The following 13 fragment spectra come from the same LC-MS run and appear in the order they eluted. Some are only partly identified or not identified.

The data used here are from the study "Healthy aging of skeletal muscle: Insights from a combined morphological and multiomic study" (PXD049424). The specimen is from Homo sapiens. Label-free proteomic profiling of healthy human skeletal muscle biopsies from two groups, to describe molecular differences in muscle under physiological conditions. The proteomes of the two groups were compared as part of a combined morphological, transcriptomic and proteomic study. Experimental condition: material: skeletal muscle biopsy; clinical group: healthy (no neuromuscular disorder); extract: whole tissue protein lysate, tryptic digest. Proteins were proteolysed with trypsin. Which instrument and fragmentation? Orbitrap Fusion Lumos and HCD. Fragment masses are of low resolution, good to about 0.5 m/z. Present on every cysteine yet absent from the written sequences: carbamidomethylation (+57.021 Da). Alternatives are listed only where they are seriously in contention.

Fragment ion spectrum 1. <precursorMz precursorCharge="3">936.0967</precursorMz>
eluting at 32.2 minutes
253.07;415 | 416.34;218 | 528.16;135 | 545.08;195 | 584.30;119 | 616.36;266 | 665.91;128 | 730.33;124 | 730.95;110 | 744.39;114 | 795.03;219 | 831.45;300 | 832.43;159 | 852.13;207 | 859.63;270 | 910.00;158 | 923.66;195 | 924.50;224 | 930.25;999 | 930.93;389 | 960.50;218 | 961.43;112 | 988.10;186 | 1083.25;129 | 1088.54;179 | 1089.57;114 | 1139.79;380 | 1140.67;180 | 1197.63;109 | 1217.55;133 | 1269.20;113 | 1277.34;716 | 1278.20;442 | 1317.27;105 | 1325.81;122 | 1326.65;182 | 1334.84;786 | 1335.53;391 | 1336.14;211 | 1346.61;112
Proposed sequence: HDCDLLREQYEEEQESKAELQR with an M+1 precursor, probable, 90%
Measured neutral mass: 2805.268 Da (M+1 peak); Residues the ladder does not order: C3-D4, L6-Q9, A18-R22
Annotation:
  253.07 b2
  416.34 y3 or y7++
  528.16 b4
  584.30 b9++
  616.36 y5
  665.91 b10++
  730.33 b11++
  744.39 y6
  795.03 b12++
  831.45 y7
  832.43 y7 isotope
  859.63 b13++
  923.66 b14++
  960.50 y8
  961.43 y8 isotope
  988.10 b15++
  1083.25 y17++
  1088.54 y9
  1089.57 y9 isotope
  1139.79 y18++
  1217.55 y10
  1277.34 y20++
  1325.81 y21-H2O++
  1334.84 y21++
  1346.61 y11

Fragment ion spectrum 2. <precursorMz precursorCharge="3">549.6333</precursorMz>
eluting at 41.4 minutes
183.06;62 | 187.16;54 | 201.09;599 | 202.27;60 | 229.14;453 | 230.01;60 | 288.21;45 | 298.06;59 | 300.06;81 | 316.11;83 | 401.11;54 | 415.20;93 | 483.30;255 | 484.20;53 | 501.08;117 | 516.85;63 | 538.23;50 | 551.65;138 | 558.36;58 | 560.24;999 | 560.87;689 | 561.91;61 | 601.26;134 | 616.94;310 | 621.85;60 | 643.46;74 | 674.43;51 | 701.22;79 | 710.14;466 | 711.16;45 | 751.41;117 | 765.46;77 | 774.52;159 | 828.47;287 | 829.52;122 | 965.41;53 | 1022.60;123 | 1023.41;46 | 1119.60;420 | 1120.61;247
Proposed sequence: VEADIPGHGQE(+14.02)VLIR, probable, 85%
Measured neutral mass: 1645.878 Da; Residues the ladder does not order: G7-H8, G9-Q10, E11-L13, I14-R15
Annotation:
  201.09 a2
  229.14 b2
  288.21 y2
  300.06 b3
  415.20 b4
  483.30 y8++ or y4-NH3
  516.85 y14+++
  551.65 y10-H2O++ or y10-NH3++
  560.24 y10++
  616.94 y11++
  643.46 y5
  674.43 y12++
  710.14 y13++
  765.46 y14-H2O++
  774.52 y14++
  828.47 y7
  829.52 y7 isotope
  1022.60 y9
  1023.41 y9 isotope
  1119.60 y10
  1120.61 y10 isotope

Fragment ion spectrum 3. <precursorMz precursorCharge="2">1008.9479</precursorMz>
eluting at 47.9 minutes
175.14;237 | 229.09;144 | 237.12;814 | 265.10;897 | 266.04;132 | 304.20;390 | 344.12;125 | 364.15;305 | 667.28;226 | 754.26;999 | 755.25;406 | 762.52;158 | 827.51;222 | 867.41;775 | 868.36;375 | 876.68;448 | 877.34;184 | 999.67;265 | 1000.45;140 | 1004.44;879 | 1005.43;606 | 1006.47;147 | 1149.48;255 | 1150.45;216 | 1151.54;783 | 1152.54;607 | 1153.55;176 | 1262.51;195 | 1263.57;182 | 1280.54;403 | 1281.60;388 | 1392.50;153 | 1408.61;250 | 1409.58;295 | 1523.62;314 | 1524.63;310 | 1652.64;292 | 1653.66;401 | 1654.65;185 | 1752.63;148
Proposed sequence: TYVEDQ(+0.98)EFHISSFEER, probable, 85%; else TYVEDQEFHISSFEER with an M+1 precursor, outside chance, 5%
Deamidation and a 13C precursor both add about 1 Da.
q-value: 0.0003; Measured neutral mass: 2015.881 Da; Residues the ladder does not order: T1-Y2, S12-E14
Annotation, assuming the first:
  175.14 y1
  237.12 a2
  265.10 b2
  304.20 y2
  364.15 b3
  667.28 y5
  754.26 y6
  755.25 y6 isotope
  827.51 y13++
  867.41 y7
  868.36 y7 isotope
  876.68 y14++
  999.67 p-H2O++
  1004.44 y8
  1005.43 y8 isotope
  1150.45 b9
  1151.54 y9
  1152.54 y9 isotope
  1262.51 y10-H2O
  1280.54 y10
  1281.60 y10 isotope
  1392.50 y11-NH3
  1409.58 y11
  1524.63 y12
  1653.66 y13
  1654.65 y13 isotope
  1752.63 y14

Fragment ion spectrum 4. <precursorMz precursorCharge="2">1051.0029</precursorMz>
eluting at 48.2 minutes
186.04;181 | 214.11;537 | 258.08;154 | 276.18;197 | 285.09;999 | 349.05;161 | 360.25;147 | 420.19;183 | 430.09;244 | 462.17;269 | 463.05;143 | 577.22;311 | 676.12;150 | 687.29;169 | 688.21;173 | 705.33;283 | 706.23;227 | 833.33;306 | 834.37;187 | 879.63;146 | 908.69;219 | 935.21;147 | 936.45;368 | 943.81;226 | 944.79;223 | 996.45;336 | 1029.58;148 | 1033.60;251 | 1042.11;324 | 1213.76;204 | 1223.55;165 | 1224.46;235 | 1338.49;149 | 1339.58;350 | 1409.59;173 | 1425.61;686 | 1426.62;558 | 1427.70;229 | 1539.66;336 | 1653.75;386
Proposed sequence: VNAYNLSDN(+0.98)LYKQDWEK, uncertain, 50%; else VNAYNLSDNLYKQDWEK with an M+1 precursor, outside chance, 20%; else VNAYN(+0.98)LSDNLYKQDWEK, outside chance, 15%
Measured neutral mass: 2099.991 Da
Annotation, assuming the first:
  186.04 a2
  214.11 b2
  258.08 y2-H2O
  276.18 y2
  285.09 b3
  420.19 a4
  430.09 b4-H2O
  462.17 y3
  577.22 y4
  687.29 y5-H2O
  688.21 y5-NH3
  705.33 y5
  833.33 y6
  834.37 y6 isotope
  996.45 y7
  1042.11 p-H2O++
  1224.46 y9
  1339.58 y10
  1409.59 y11-NH3
  1426.62 y11
  1427.70 y11 isotope
  1539.66 y12
  1653.75 y13

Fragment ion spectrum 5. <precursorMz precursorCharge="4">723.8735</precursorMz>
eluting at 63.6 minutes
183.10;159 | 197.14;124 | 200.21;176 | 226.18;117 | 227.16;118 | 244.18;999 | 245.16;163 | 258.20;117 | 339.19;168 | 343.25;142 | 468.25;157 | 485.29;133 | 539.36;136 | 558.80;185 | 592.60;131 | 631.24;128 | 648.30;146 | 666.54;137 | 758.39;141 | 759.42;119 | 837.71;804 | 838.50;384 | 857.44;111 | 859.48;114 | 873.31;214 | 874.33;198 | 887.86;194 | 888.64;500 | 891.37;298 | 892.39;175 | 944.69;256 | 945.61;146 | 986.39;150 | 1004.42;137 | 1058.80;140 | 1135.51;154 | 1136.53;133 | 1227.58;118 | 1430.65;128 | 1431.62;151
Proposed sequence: QVQEYQDLLTPVLHHTTEGYPVVPK with an M+1 precursor, favoured, 80%
Measured neutral mass: 2891.465 Da (M+1 peak)
Annotation:
  200.21 a2
  226.18 y2-H2O
  227.16 y2-NH3
  244.18 y2
  339.19 b3-NH3
  343.25 y3
  468.25 b4-NH3
  485.29 b4
  539.36 y5
  558.80 y15+++
  592.60 y16+++
  631.24 b5-NH3
  648.30 b5
  758.39 b6-H2O
  759.42 y7
  837.71 y15++
  873.31 b7-H2O
  887.86 y16++
  891.37 b7
  892.39 b7 isotope
  944.69 y17++
  986.39 b8-H2O
  1004.42 b8
  1058.80 y19++
  1227.58 y11

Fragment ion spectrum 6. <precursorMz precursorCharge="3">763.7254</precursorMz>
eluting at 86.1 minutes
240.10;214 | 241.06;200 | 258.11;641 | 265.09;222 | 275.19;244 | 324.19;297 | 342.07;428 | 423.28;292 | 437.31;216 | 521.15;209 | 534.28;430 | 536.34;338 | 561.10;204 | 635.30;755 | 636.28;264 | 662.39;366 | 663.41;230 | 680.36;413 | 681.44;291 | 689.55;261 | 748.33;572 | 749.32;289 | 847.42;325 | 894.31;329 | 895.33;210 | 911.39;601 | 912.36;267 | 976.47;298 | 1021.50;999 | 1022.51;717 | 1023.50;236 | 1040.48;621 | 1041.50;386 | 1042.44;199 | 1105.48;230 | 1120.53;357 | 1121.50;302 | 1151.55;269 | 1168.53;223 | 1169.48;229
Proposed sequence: VPLILGSPEDVQEYLTCVQK with an M+1 precursor, uncertain, 40%; else VPLILGSPEDVQ(+0.98)EYLTCVQK, uncertain, 40%
Measured neutral mass: 2288.154 Da (M+1 peak)
Annotation, assuming the first:
  258.11 y2-NH3
  275.19 y2
  423.28 b4
  534.28 y4
  536.34 b5
  561.10 b11++
  635.30 y5
  636.28 y5 isotope
  662.39 b7-H2O
  680.36 b7
  689.55 b13++
  748.33 y6
  749.32 y6 isotope
  911.39 y7
  912.36 y7 isotope
  1021.50 b10
  1022.51 b10 isotope
  1040.48 y8
  1041.50 y8 isotope
  1120.53 b11
  1121.50 b11 isotope
  1151.55 y9-NH3
  1168.53 y9

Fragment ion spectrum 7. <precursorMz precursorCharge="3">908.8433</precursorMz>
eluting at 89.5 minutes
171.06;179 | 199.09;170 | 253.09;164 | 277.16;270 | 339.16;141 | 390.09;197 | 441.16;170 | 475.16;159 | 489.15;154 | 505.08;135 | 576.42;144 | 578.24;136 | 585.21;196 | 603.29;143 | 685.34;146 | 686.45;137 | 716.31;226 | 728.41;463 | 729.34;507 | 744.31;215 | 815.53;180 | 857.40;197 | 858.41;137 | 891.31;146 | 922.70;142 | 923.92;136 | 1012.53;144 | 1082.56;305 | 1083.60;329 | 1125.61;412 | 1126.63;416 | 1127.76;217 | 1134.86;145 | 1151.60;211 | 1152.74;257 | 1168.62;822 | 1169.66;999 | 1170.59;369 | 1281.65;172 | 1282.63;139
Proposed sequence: LYVEPAAPLGAPTYIPTLEPVSR(+0.98)IR, outside chance, 35%
Measured neutral mass: 2723.508 Da
Annotation:
  253.09 b4++
  277.16 b2
  505.08 b4
  716.31 a7
  728.41 y6
  744.31 b7
  857.40 y7
  858.41 y7 isotope
  1082.56 b11
  1151.60 y10-NH3
  1168.62 y10
  1281.65 y11
  1282.63 y11 isotope

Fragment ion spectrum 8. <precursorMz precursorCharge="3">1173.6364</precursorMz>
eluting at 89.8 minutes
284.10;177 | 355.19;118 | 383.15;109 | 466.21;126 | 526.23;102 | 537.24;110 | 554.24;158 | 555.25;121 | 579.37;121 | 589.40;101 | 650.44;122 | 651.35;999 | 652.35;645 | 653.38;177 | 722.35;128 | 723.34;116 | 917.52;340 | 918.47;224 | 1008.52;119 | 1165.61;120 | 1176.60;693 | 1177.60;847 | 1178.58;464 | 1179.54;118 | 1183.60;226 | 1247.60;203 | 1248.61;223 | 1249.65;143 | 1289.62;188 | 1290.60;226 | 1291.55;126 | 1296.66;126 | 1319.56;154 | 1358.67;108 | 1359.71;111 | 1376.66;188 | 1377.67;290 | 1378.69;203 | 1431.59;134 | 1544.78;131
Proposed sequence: LPPGVDPAAVTSALSPEGVLSIQAAPASAQAPPPAAAK with an M+1 precursor, uncertain, 55%; else LPPGVDPAAVTSALSPEGVLSIQAAPASAQ(+0.98)APPPAAAK, outside chance, 20%
Deamidation and a 13C precursor both add about 1 Da.
Measured neutral mass: 3517.887 Da (M+1 peak)
Annotation, assuming the first:
  537.24 y6-NH3
  554.24 y6
  579.37 b6
  651.35 y7
  722.35 y8
  917.52 b10
  918.47 b10 isotope
  1008.52 y11
  1176.60 y13 or b13
  1247.60 y14
  1289.62 b14
  1290.60 b28-H2O++ or b28-NH3++
  1358.67 b15-H2O
  1376.66 b15
  1377.67 y30-NH3++ or y30-H2O++

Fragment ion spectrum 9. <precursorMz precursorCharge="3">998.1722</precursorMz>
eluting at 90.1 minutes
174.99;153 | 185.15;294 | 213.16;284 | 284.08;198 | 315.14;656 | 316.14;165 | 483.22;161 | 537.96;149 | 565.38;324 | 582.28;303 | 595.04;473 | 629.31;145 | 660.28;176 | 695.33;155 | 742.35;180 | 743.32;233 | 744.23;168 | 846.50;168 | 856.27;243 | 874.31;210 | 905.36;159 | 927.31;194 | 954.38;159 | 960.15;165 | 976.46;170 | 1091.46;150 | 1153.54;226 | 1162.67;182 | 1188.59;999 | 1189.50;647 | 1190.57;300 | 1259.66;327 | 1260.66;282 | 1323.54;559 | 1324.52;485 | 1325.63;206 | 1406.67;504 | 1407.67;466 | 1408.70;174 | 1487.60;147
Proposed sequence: not identified
Measured neutral mass: 2991.495 Da

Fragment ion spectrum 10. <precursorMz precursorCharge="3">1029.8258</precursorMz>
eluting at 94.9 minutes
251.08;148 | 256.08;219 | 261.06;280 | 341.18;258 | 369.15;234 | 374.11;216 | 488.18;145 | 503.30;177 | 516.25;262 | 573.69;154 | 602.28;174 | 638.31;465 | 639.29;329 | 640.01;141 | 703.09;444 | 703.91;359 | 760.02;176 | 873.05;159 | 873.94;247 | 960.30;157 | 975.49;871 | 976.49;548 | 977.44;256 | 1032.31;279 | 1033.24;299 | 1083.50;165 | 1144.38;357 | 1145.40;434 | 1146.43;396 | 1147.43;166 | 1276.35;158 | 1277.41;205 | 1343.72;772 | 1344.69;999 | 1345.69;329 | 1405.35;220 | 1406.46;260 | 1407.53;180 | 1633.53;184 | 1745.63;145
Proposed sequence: LNSSGSSEDSFVEIRMAEGEAEGSVKEIK with an M+2 precursor, uncertain, 50%; else LN(+0.98)SSGSSEDSFVEIRMAEGEAEGSVKEIK with an M+1 precursor, outside chance, 30%
Deamidation and a 13C precursor both add about 1 Da.
Measured neutral mass: 3086.456 Da (M+2 peak)
Annotation, assuming the first:
  374.11 a4
  573.69 y11++
  638.31 y12++
  703.09 y6
  873.94 y16++
  960.30 y9
  1276.35 b25-H2O++ or b25-NH3++
  1633.53 y15

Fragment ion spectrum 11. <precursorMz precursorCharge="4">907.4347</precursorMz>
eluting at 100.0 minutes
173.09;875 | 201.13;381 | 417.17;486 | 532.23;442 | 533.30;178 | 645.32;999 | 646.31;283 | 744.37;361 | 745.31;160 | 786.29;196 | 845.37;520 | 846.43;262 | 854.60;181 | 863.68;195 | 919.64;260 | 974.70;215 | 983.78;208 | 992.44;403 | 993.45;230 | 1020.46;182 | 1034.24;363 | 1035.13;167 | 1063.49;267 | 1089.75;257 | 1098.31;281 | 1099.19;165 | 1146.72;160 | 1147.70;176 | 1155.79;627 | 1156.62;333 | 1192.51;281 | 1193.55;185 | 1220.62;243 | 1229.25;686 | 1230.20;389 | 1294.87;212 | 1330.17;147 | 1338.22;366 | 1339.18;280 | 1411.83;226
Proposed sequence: TVEGGSSSVFSMFDQTQIQEFKEAFTVIDQNR with an M+1 precursor, probable, 90%
Measured neutral mass: 3625.710 Da (M+1 peak); Residues the ladder does not order: T1-V2, E3-V9, I18-K22, Q30-R32
Annotation:
  173.09 a2
  201.13 b2
  417.17 y3
  532.23 y4
  533.30 y4 isotope
  645.32 y5
  646.31 y5 isotope
  744.37 y6
  745.31 y6 isotope
  786.29 b9-H2O
  845.37 y7
  846.43 y7 isotope
  863.68 y21+++
  919.64 y15++
  974.70 y24+++ or y16-H2O++
  983.78 y16++
  992.44 y8
  993.45 y8 isotope
  1020.46 b11-H2O
  1034.24 y17++
  1063.49 y9
  1098.31 y18++
  1146.72 y19-H2O++
  1155.79 y19++
  1192.51 y10
  1193.55 y10 isotope
  1229.25 y20++
  1294.87 y21++
  1338.22 y22++
  1411.83 y23++

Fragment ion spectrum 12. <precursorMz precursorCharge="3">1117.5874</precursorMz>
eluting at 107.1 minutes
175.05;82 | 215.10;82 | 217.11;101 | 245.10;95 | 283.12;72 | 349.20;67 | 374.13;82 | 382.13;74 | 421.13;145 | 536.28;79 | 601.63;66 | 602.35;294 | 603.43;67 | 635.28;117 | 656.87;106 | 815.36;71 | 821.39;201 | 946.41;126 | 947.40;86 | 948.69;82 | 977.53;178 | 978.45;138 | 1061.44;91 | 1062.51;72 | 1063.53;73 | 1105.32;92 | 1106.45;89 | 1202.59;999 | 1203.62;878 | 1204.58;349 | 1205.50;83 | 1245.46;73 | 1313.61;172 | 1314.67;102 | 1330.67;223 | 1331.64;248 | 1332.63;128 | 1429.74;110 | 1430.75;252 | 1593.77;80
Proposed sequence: MLSQPYLLDPSITLGQYVQPQ(+0.98)GVSVVDFVR, favoured, 70%; else MLSQPYLLDPSITLGQYVQ(+0.98)PQGVSVVDFVR, outside chance, 10%; else MLSQPYLLDPSITLGQYVQPQGVSVVDFVR with an M+1 precursor, outside chance, 10%
Measured neutral mass: 3349.740 Da
Annotation, assuming the first:
  175.05 y1
  217.11 a2
  245.10 b2
  421.13 y3
  536.28 y4
  602.35 y11++
  635.28 y5
  821.39 y7
  946.41 b8 or y17++
  977.53 y9
  978.45 y9 isotope
  1061.44 b9
  1062.51 b9 isotope
  1203.62 y11
  1204.58 y11 isotope
  1245.46 b11
  1313.61 y12-H2O
  1314.67 y12-H2O isotope
  1330.67 a12
  1331.64 y12
  1332.63 y12 isotope
  1430.75 y13
  1593.77 y14

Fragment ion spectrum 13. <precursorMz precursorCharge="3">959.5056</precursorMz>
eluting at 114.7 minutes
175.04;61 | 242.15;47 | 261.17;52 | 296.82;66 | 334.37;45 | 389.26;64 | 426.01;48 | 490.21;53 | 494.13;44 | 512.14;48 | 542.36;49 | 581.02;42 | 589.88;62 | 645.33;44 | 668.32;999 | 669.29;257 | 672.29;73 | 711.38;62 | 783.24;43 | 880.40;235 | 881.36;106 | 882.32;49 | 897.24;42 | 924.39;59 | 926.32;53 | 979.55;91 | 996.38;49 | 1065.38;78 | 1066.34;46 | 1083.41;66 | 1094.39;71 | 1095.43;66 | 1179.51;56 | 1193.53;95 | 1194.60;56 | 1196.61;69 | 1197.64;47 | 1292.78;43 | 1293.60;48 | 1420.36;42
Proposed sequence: VTNPVGE(+14.02)DVASIFLQVVDVPDPPEAVR, favoured, 75%; else VTNPVGED(+14.02)VASIFLQVVDVPDPPEAVR, outside chance, 5%
Localization is not certain.
Measured neutral mass: 2875.495 Da
Annotation, assuming the first:
  175.04 y1
  490.21 y9++
  494.13 b5-NH3
  668.32 y6
  669.29 y6 isotope
  672.29 b13++
  711.38 b7
  783.24 y7
  880.40 y8
  881.36 y8 isotope
  979.55 y9
  996.38 b10
  1065.38 b11-H2O
  1066.34 b11-H2O isotope
  1094.39 y10
  1179.51 b12-NH3
  1193.53 y11
  1194.60 y11 isotope
  1196.61 b12
  1197.64 b12 isotope
  1292.78 y12